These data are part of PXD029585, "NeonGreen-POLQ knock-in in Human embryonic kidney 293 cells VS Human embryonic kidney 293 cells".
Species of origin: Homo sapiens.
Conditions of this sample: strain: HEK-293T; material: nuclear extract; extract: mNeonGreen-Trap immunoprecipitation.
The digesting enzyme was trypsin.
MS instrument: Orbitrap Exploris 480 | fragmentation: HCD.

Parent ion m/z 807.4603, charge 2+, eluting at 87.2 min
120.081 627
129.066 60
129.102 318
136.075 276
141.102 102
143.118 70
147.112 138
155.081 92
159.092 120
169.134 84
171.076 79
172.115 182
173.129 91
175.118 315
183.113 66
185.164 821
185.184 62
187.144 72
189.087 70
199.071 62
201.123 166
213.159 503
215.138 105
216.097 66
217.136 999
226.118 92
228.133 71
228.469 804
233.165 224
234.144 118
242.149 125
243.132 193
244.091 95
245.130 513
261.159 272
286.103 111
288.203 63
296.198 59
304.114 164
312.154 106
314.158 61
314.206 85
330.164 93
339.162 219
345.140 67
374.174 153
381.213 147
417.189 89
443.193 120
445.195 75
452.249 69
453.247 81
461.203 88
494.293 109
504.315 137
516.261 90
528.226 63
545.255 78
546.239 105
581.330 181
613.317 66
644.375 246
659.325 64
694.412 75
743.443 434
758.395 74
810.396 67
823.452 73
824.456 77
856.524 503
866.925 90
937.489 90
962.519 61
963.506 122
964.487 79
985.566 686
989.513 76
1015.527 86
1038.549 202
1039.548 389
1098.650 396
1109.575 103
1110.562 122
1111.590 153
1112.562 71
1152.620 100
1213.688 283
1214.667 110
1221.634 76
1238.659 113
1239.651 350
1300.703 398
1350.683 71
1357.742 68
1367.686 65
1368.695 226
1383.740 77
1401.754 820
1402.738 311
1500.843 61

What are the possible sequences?
* IVTSDLEIVNILER (almost certain)

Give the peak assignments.
- y_1, 175.118
- y_5, 644.375
- y_6, 743.443
- y_7, 856.524
- y_8, 985.566
- y_9, 1098.650
- y_10, 1213.688
- y_11, 1300.703
- y_12, 1401.754
- y_13, 1500.843
- b_2, 213.159
- b_3, 314.206
- b_5, 516.261
- b_7, 758.395
- y_12-H2O, 1383.740
- b_3-H2O, 296.198
- a_2, 185.164
- int TSD-H2O, 286.103
- int TSD, 304.114
- int SDLE, 445.195
Looks chimeric with: MLESITNELSLFSK, charge 2, m/z 806.42; its peaks: y_1 147.112, y_2 234.144, b_2 245.130, b_3 374.174, y_3 381.213, b_4 461.203, y_4 494.293, y_5 581.330, y_6 694.412, y_7 823.452, y_9 1038.549, y_11 1238.659